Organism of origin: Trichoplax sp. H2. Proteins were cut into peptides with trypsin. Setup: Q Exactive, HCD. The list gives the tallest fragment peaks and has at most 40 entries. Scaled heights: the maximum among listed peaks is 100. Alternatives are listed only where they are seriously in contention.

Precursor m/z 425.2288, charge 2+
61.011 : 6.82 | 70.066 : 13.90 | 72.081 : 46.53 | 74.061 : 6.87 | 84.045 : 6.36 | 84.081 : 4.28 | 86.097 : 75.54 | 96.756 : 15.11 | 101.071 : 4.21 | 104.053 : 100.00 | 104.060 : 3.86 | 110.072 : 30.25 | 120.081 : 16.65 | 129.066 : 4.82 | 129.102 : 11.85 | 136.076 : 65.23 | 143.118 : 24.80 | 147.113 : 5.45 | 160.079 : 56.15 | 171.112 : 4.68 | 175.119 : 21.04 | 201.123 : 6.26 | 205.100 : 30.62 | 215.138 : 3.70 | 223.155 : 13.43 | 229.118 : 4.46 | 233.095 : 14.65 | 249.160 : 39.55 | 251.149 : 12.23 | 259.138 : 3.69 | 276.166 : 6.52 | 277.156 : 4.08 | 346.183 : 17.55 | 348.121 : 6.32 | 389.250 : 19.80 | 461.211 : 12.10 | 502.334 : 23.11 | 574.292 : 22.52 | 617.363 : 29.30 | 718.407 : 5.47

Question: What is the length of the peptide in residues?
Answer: It has 7 residues.

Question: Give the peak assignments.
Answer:
104.05 → M immonium
86.10 → L/I immonium
205.10 → a(2)+
617.36 → y(5)+
502.33 → y(4)+
574.29 → b(5)+
175.12 → y(1)+
389.25 → y(3)+
233.10 → b(2)+
461.21 → b(4)+
74.06 → T immonium
276.17 → y(2)+
348.12 → b(3)+
201.12 → internal DI-CO
718.41 → y(6)+
229.12 → internal DI
215.14 → internal IT
259.14 → y(2)-NH3+

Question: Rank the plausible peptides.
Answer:
* MTDIITR	99%